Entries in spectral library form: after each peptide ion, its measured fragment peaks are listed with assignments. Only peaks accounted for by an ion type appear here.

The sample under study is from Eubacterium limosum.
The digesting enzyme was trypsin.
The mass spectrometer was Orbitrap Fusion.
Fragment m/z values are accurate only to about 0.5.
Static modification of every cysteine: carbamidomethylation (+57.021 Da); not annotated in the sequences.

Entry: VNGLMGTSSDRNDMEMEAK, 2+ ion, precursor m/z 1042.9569
478.29 24 y4
607.39 19 y5
738.33 84 y6
739.47 23 y6 13C
851.60 19 y15 2+
936.74 63 y17 2+
962.50 25 b10
993.69 28 y18 2+
1034.31 67 precursor-H2O 2+
1123.62 59 y9
1124.56 45 y9 13C
1347.72 100 b13
1348.70 59 b13 13C
1412.62 18 y12
1552.80 25 y14-H2O
1553.79 33 y14-NH3
1570.82 23 y14
1571.73 26 y14 13C
1590.71 20 b15-NH3
1607.77 44 b15
1738.74 24 b16
1739.84 25 b16 13C
1867.90 57 b17
1868.94 40 b17 13C
P(correct): 99%

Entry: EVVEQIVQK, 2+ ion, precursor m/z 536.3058
229.15 24 b2
258.21 19 y2-NH3
275.28 21 y2
310.19 30 b3-H2O
357.20 19 y3-NH3
374.44 28 y3
375.34 8 y3 13C
422.40 72 y7 2+
439.32 10 b4-H2O
457.25 12 b4
487.28 32 y4
527.14 93 precursor-H2O 2+
567.32 27 b5-H2O
615.45 40 y5
680.40 30 b6-H2O
744.62 40 y6
779.50 41 b7-H2O
797.47 20 b7
843.54 100 y7
844.64 33 y7 13C
907.54 7 b8-H2O
P(correct): 99%

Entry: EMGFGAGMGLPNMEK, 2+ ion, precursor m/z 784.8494
504.20 16 b5-H2O or y4-NH3
575.28 14 b6-H2O
618.31 100 y5
619.32 18 y5 13C
626.54 8 y12 2+
632.34 18 b7-H2O
654.86 12 y13 2+
731.44 12 y6
820.34 28 b9-H2O
821.35 9 b9-H2O 13C
919.54 15 y8
933.40 28 b10-H2O
934.40 8 b10-H2O 13C
951.42 25 b10
952.50 8 b10 13C
976.51 40 y9
977.46 13 y9 13C
1104.60 28 y11
1105.65 10 y11 13C
P(correct): 99%

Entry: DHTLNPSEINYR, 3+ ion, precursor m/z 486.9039
338.34 5 y2
374.41 12 b7-H2O 2+
383.42 34 b7 2+
438.97 30 b8-H2O 2+
447.91 16 b8 2+
452.43 100 y3
481.27 59 precursor-H2O 3+
504.50 12 b9 2+
561.50 4 b10 2+
565.37 26 y4
566.36 8 y4 13C
581.33 17 b5
582.34 7 b5 13C
678.41 5 b6
694.40 30 y5
695.37 12 y5 13C
747.39 12 b7-H2O
894.43 6 b8
895.42 3 b8 13C
P(correct): 99%

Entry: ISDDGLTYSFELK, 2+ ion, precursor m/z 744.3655
260.24 5 y2
371.35 5 y3-H2O
389.36 5 y3
431.24 13 b4
444.30 6 y7 2+
460.19 3 a5
470.22 10 b5-H2O
488.31 10 b5
536.39 15 y4
537.37 3 y4 13C
573.32 6 a6
583.32 11 b6-H2O
601.39 19 b6
602.33 4 b6 13C
623.40 40 y5
624.39 9 y5 13C
644.55 6 y11 2+
684.37 13 b7-H2O
685.44 4 b7-H2O 13C
687.97 8 y12 2+
702.39 10 b7
735.60 55 precursor-H2O 2+
786.48 49 y6
787.43 16 y6 13C
847.44 8 b8-H2O
865.61 16 b8
866.50 8 b8 13C
887.54 100 y7
888.51 35 y7 13C
934.46 3 b9-H2O
952.52 3 b9
1000.63 14 y8
1001.66 6 y8 13C
1057.60 33 y9
1058.63 13 y9 13C
1172.66 13 y10
1173.68 6 y10 13C
1210.55 3 b11-H2O
1228.59 8 b11
1229.65 4 b11 13C
1287.67 25 y11
1288.72 14 y11 13C
1323.70 4 b12-H2O
1341.76 5 b12
1374.71 11 y12
1375.67 6 y12 13C
P(correct): 99%